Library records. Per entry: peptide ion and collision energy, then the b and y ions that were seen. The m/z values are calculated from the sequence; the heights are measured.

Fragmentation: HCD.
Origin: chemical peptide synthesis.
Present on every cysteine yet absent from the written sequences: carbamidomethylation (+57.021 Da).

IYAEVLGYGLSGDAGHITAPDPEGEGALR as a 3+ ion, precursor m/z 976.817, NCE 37
175.119 : 0.08 "y1",
277.155 : 0.26 "b2",
288.203 : 0.01 "y2",
348.192 : 0.14 "b3",
416.262 : 0.12 "y4",
477.234 : 0.09 "b4",
545.304 : 0.02 "y5",
576.303 : 0.03 "b5",
602.326 : 0.15 "y6",
828.421 : 1.00 "y8",
909.457 : 0.01 "b18++",
943.448 : 0.03 "y9",
1010.490 : 0.02 "y21++",
1040.501 : 0.17 "y10",
1111.538 : 0.09 "y11",
1120.533 : 0.02 "y23++",
1212.585 : 0.16 "y12",
1325.670 : 0.08 "y13",
1462.729 : 0.02 "y14",
1519.750 : 0.02 "y15",
1590.787 : 0.01 "y16"

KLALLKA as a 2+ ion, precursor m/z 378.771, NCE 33
218.150 : 1.00 "y2",
242.186 : 0.68 "b2",
313.223 : 0.16 "b3",
331.234 : 0.37 "y3",
426.307 : 0.42 "b4",
444.318 : 0.21 "y4",
515.355 : 0.47 "y5",
539.392 : 0.21 "b5",
628.439 : 0.21 "y6"

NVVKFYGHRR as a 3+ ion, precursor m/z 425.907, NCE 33
175.119 : 0.26 "y1",
214.119 : 0.10 "b2",
263.154 : 0.02 "y4++",
331.220 : 0.01 "y2",
344.686 : 0.05 "y5++",
376.211 : 0.02 "b6++",
418.220 : 0.23 "y6++",
468.279 : 0.02 "y3",
482.267 : 0.56 "y7++",
525.300 : 0.04 "y4",
531.801 : 1.00 "y8++",
581.336 : 0.12 "y9++",
688.364 : 0.06 "y5",
808.435 : 0.01 "b7",
835.432 : 0.06 "y6"